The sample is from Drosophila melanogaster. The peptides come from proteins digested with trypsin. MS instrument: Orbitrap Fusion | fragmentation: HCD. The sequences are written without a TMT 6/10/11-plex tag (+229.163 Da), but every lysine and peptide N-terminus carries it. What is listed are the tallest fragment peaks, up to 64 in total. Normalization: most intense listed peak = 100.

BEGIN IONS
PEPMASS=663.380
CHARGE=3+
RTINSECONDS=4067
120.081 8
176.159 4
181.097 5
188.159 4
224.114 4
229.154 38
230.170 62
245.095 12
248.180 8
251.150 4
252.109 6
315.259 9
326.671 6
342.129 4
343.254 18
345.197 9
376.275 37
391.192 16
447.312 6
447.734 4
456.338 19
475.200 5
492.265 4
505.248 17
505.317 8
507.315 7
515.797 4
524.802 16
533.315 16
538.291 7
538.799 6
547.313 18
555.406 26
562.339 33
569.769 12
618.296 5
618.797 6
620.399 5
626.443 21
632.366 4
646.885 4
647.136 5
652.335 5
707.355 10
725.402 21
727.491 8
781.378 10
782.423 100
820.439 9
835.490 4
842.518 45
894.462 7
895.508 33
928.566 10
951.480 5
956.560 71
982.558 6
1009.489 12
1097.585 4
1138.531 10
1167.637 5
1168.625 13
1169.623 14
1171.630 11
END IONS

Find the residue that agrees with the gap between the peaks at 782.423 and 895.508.
The distance between the peaks is 113.085, which fits the residue mass of leucine or isoleucine (L/I), 113.084.

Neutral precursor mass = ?
Subtract 1.00728 from the m/z and multiply the result by 3: 1987.118 Da.

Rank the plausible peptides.
ILVATDNHLGYGEK
Confidence: high

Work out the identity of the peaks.
  224.114 internal NH-28
  230.170 intact tag
  251.150 internal HL
  252.109 internal NH
  315.259 a1
  343.254 b1
  376.275 y1
  456.338 b2
  505.317 y2
  538.799 b8-17(2+)
  547.313 b8(2+)
  555.406 b3
  562.339 y3
  626.443 b4
  632.366 b10(2+)
  725.402 y4
  727.491 b5
  782.423 y5
  842.518 b6
  895.508 y6
  928.566 a7
  956.560 b7

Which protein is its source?
Double-strand break repair protein (mre11, Q9XYZ4), residues 17 to 30.

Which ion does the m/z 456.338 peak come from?
The peak at m/z 456.338 comes from b2, that is, the first 2 residues (IL), charge 1+.

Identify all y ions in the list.
y1, y2, y3, y4, y5 and y6.